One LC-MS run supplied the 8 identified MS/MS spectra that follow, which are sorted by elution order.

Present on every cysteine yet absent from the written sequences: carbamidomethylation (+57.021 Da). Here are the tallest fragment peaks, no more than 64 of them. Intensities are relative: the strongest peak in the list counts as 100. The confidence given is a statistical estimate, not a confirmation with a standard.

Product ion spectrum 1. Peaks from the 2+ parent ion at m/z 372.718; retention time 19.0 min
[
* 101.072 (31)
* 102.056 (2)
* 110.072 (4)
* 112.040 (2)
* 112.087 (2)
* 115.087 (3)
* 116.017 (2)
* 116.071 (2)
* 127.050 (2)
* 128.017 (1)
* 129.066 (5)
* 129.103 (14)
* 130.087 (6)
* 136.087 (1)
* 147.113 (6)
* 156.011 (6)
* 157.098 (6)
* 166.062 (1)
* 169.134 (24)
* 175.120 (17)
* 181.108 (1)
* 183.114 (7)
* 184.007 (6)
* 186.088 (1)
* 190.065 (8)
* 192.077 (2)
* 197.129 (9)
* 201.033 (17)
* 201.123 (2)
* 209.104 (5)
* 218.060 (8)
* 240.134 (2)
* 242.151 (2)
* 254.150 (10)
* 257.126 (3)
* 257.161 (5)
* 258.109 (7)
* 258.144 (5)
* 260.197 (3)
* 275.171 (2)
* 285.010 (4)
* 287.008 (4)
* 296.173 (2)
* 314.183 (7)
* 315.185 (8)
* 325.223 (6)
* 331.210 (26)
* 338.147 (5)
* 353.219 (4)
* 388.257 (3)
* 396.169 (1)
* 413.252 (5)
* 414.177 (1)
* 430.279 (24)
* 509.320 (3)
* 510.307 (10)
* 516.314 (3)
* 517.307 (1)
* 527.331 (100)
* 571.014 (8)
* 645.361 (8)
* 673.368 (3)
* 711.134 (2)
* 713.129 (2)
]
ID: VGAELQK - good, 90%
Modified residues: none | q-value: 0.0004 | Precursor neutral mass: 743.421 Da | Residues the ladder does not order: none
What each peak is:
y1 +K	147.113
y2 +Q	275.171
y3 +L	388.257
y4 +E	517.307
y6 +GA	645.361
b2 +VG	157.098
y1-17	130.087
y2-18	257.161
y2-17	258.144
a2	129.103
immonium Q	101.072
immonium E	102.056

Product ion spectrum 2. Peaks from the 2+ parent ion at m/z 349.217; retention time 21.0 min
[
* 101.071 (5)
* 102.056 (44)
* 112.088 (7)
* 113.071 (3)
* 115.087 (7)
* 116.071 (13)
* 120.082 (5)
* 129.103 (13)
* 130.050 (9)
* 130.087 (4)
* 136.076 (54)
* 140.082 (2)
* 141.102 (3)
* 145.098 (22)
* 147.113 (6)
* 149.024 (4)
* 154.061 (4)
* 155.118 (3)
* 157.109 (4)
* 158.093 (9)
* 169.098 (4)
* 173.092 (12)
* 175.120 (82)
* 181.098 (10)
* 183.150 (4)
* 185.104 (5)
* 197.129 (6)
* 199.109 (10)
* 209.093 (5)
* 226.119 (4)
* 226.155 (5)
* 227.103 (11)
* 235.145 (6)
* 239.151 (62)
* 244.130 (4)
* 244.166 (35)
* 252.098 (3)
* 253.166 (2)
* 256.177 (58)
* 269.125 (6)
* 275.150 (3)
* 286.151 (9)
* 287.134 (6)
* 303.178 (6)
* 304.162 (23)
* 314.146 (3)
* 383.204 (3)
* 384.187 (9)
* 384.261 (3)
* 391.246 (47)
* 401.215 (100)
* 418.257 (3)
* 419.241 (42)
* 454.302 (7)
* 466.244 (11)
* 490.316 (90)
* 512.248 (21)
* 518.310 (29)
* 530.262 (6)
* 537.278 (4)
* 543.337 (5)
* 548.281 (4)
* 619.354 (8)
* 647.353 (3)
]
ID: TAAPIPK - good, 90%
Modified residues: none | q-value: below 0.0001 | Precursor neutral mass: 696.419 Da | Residues the ladder does not order: T1-A2, P4-I5
What each peak is:
y1 +K	147.113
y2 +P	244.166
y4 +PI	454.302
b2 +TA	173.092
b3 +A	244.130
y1-18	129.103
y1-17	130.087
y2-18	226.155
b3-18	226.119
a2	145.098

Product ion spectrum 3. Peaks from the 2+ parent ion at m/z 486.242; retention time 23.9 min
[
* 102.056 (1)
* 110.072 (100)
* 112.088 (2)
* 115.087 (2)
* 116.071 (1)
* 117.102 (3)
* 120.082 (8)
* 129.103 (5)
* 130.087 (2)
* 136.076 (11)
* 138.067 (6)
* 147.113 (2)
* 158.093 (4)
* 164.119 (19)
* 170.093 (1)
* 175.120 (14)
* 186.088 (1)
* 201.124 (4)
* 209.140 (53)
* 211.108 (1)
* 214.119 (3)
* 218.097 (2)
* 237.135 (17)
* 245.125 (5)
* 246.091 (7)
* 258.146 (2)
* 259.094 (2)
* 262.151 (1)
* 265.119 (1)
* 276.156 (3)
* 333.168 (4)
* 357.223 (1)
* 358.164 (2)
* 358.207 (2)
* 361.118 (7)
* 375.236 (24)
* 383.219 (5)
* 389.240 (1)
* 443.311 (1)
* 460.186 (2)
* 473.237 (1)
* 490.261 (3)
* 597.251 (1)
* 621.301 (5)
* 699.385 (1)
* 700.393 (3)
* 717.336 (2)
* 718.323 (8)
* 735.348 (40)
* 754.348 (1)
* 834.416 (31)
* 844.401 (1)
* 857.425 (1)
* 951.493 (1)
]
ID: HVNMDLSR - firm, 99%
Modified residues: none | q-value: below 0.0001 | Precursor neutral mass: 970.469 Da | Residues the ladder does not order: none
What each peak is:
y1 +R	175.120
y2 +S	262.151
y3 +L	375.236
y4 +D	490.261
y5 +M	621.301
y6 +N	735.348
y7 +V	834.416
b2 +HV	237.135
b5 +NMD	597.251
y1-17	158.093
y2-17	245.125
y3-18	357.223
y3-17	358.207
y4-17	473.237
y6-18	717.336
y6-17	718.323
b3-18	333.168
a2	209.140
internal LS	201.124
internal VN	214.119
internal NM-28	218.097
internal NM	246.091
internal NMD	361.118
internal VNMD	460.186
immonium H	110.072
immonium R-17	112.088

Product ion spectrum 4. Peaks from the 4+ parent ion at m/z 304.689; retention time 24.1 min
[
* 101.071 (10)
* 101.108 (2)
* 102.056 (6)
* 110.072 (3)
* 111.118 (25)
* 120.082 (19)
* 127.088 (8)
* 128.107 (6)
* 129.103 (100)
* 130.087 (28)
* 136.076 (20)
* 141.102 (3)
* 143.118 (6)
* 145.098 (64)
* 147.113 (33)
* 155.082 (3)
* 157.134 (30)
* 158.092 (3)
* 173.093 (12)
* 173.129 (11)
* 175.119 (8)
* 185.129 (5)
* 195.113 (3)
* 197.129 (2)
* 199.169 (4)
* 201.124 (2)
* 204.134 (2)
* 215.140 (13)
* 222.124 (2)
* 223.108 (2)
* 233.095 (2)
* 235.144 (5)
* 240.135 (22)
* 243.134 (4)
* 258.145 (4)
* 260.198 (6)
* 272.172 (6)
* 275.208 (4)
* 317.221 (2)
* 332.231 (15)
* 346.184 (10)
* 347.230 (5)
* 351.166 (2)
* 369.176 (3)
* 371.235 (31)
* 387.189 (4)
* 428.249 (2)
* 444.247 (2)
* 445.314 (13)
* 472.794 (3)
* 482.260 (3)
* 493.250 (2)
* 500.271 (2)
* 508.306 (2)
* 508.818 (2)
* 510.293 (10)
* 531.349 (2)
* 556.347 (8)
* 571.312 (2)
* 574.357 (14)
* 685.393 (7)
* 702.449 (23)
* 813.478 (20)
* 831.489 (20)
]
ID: VTAIEKELGKK - firm, 99%
Modified residues: none | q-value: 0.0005 | Precursor neutral mass: 1214.727 Da | Residues the ladder does not order: V1-T2
What each peak is:
y1 +K	147.113
y2 +K	275.208
y3 +G	332.231
y4 +L	445.314
y5 +E	574.357
y6 +K	702.449
y7 +E	831.489
y8(2+) +I	472.794
y9(2+) +A	508.306
b2 +VT	201.124
y1-18	129.103
y1-17	130.087
y5-18	556.347
y7-18	813.478
a2	173.129
internal EKE-18	369.176
internal EKE	387.189
internal KELG	428.249
internal IEKE	500.271
immonium K	101.108
immonium E	102.056

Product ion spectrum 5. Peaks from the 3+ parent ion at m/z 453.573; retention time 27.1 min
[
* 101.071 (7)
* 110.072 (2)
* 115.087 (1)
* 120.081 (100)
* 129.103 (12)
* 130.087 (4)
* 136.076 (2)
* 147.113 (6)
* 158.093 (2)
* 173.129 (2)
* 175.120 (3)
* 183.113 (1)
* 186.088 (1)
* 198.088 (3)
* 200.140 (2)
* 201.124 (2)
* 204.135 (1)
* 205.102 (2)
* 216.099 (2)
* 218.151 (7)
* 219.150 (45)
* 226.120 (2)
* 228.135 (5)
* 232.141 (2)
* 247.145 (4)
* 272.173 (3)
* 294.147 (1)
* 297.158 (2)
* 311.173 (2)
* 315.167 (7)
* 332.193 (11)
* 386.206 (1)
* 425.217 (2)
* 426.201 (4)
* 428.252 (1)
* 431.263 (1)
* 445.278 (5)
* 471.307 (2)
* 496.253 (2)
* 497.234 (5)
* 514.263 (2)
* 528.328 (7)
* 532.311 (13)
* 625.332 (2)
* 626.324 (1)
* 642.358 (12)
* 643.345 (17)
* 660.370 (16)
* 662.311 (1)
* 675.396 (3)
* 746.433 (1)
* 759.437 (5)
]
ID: LPQNCAFGAKPR - firm, 99%
Modified residues: only the fixed ones | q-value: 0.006 | Precursor neutral mass: 1357.697 Da | Residues the ladder does not order: L1-C5, A9-K10
What each peak is:
y1 +R	175.120
y2 +P	272.173
y4 +AK	471.307
y5 +G	528.328
y6 +F	675.396
y7 +A	746.433
y1-17	158.093
immonium Q	101.071
immonium F	120.081
Probably co-isolated: FVQSLNAK [z=2] - y1 147.113, y2 218.151, b2 247.145, y3 332.193, y4 445.278, y5 532.311, y6 660.370, y7 759.437

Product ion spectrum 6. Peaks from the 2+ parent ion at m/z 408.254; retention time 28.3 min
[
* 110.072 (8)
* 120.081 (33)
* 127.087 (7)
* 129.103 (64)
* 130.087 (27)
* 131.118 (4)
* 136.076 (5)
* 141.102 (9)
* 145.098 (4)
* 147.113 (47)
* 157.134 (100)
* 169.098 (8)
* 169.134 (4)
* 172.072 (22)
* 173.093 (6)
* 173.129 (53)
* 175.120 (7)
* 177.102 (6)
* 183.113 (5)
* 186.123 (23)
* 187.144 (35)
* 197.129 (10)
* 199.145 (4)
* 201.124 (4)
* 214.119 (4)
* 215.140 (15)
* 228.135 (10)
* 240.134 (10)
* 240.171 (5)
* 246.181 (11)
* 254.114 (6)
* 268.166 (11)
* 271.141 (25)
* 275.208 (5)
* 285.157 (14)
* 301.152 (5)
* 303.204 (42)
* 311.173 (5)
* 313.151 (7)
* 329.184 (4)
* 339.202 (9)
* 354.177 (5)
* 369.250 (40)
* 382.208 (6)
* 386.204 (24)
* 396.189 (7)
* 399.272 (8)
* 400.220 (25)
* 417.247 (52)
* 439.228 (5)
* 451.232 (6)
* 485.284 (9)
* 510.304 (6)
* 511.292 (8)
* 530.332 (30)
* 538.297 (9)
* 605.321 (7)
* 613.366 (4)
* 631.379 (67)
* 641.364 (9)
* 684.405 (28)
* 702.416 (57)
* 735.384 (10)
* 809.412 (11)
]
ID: LATLNGVK - firm, 99%
Modified residues: none | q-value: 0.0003 | Precursor neutral mass: 814.493 Da | Residues the ladder does not order: none
What each peak is:
y1 +K	147.113
y2 +V	246.181
y3 +G	303.204
y4 +N	417.247
y5 +L	530.332
y6 +T	631.379
y7 +A	702.416
y1-18	129.103
y1-17	130.087
y4-17	400.220
y6-18	613.366
y7-18	684.405
b3-18	268.166
a2	157.134
internal AT-28	145.098
internal NG	172.072
internal AT	173.093
internal TL-28	187.144
internal TL-18	197.129
internal TL	215.140
internal LN	228.135
internal NGV	271.141
internal LNG	285.157
internal TLN-18	311.173
internal TLN	329.184
internal TLNG	386.204

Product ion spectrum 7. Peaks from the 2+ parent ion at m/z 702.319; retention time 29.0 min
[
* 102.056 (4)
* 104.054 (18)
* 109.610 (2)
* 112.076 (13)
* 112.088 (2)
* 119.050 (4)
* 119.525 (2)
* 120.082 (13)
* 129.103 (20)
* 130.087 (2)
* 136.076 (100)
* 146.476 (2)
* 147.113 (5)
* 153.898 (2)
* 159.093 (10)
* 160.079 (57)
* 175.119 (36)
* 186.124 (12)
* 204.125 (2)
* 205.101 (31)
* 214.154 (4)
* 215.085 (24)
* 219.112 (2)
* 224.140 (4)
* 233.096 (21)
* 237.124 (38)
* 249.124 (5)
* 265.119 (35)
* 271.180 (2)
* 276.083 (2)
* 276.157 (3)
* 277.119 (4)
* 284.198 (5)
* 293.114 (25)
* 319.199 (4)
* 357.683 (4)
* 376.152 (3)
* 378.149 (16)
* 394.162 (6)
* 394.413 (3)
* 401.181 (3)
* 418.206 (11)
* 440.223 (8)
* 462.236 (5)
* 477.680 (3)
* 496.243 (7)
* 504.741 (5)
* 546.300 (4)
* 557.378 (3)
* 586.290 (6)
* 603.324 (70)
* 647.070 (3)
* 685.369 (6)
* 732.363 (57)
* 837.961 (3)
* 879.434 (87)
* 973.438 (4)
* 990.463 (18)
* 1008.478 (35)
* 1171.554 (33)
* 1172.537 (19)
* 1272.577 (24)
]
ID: MTYEFEGKNER - firm, 99%
Modified residues: none | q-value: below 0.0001 | Precursor neutral mass: 1402.623 Da | Residues the ladder does not order: N9-E10
What each peak is:
y1 +R	175.119
y3 +NE	418.206
y4 +K	546.300
y5 +G	603.324
y6 +E	732.363
y7 +F	879.434
y7(2+)	440.223
y8 +E	1008.478
y8(2+)	504.741
y9 +Y	1171.554
y10 +T	1272.577
b2 +MT	233.096
y3-17	401.181
y5-17	586.290
y6-18(2+)	357.683
y8-18	990.463
b2-18	215.085
b3-18	378.149
a2	205.101
internal GK	186.124
internal TY-28	237.124
internal EF-28	249.124
internal TY	265.119
internal EF	277.119
internal YE	293.114
internal TYE-18	376.152
internal TYE	394.162
internal FEGK	462.236
immonium E	102.056
immonium M	104.054
immonium R-17	112.088
immonium F	120.082
immonium Y	136.076

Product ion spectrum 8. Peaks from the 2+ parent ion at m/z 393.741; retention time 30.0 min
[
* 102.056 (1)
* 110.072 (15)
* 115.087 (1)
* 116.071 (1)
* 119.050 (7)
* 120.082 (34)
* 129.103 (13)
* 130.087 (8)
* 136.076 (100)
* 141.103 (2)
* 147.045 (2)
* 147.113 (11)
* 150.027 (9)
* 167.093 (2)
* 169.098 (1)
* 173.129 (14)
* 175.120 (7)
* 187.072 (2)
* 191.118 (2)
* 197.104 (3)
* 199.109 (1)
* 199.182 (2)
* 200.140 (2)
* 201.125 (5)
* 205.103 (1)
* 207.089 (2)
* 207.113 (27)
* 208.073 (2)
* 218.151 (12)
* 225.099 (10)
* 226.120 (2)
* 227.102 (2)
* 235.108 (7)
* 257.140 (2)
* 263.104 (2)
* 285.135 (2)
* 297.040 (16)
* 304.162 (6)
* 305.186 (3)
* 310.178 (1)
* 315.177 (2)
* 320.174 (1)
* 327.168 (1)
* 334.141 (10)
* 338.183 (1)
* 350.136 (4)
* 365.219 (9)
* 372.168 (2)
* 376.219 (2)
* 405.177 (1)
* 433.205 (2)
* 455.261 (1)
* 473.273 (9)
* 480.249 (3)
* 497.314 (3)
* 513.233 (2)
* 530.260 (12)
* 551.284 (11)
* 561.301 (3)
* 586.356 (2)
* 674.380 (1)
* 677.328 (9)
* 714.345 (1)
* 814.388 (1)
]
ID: SLIPAGTK - good, 90%
Modified residues: none | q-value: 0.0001 | Precursor neutral mass: 785.467 Da | Residues the ladder does not order: S1-L2, G6-T7
What each peak is:
y1 +K	147.113
y3 +GT	305.186
y4 +A	376.219
y5 +P	473.273
y6 +I	586.356
b2 +SL	201.125
y1-18	129.103
y1-17	130.087
y5-18	455.261
a2	173.129
Probably co-isolated: AYADFAK [z=2] - y2 218.151, b2 235.108, y3 365.219, y4 480.249, y5 551.284, y6 714.345

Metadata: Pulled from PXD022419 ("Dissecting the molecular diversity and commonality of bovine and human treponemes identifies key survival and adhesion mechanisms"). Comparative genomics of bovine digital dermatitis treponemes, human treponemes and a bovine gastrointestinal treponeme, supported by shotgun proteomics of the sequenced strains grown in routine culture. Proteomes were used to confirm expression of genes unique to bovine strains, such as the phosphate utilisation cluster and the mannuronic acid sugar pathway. Sample conditions: material: cell pellet. The digesting enzyme was trypsin. The mass spectrometer used for acquisition was Q Exactive.